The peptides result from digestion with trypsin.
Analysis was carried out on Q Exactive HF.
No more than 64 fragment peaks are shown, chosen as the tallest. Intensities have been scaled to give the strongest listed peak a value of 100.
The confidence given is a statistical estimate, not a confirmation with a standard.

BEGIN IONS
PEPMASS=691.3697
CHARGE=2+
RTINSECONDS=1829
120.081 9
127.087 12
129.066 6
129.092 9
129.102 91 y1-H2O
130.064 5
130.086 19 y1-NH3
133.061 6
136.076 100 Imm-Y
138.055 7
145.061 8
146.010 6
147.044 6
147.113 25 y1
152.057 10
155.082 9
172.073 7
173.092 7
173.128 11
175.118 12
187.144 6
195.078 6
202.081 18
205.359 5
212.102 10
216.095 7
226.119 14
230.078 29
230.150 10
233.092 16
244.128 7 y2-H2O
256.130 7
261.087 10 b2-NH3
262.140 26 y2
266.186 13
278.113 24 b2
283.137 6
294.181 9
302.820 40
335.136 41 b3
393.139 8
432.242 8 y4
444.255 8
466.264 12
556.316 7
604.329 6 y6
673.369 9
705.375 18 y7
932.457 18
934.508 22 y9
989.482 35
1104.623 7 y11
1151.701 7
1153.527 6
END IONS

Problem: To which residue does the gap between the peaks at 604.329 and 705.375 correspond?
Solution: It works out to 101.046, which fits threonine (T) (residue mass 101.048).

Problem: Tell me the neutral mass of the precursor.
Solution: The m/z less the proton mass (1.00728), all multiplied by 2, is 1380.725 Da.

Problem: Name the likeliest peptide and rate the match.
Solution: YNGITKTATAVDK, very strong

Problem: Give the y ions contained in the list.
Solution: y1, y2, y4, y6, y7, y9 and y11.

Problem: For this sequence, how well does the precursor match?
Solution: Against the calculated m/z of 691.3697, the error is 0.0 ppm.